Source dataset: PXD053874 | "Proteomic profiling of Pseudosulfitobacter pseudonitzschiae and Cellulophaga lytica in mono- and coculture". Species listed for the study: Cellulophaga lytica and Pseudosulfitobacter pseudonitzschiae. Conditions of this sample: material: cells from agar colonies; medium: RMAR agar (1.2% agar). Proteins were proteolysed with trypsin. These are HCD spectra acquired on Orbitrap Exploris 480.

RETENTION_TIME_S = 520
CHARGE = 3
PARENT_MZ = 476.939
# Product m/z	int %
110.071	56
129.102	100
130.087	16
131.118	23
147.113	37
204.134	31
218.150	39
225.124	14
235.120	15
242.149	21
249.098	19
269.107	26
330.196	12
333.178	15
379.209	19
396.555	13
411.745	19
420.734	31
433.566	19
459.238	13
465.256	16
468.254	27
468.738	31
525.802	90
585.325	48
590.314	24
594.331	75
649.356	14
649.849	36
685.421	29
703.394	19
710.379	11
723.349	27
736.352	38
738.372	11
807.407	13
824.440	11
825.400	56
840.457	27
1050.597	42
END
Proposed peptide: IQHPIHLKEEGK
Probability: 99%
Formula: C64H105N19O18; Source protein: non-specific protein-tyrosine kinase (Celly_2644, F0R9W6); Protein positions: 733-744; Organism: Cellulophaga lytica; Measured neutral mass: 1427.795 Da; Order not fixed by the main ion series: I1-Q2, P4-I5, K8-E9
Annotated peaks: immonium H = 110.071, y1-H2O = 129.102, y1-NH3 = 130.087, y1 = 147.113, y2 = 204.134, b2-NH3 = 225.124, internal-HP = 235.120, b2 = 242.149, y3 = 333.178, b3 = 379.209, y10+++ = 396.555, y7++ = 420.734, b4-NH3 = 459.238, y9++ = 525.802, y10-H2O++ = 585.325, y5 = 590.314, y10++ = 594.331, y11-H2O++ = 649.356, y11-NH3++ = 649.849, y6 = 703.394, y7 = 840.457, y9 = 1050.597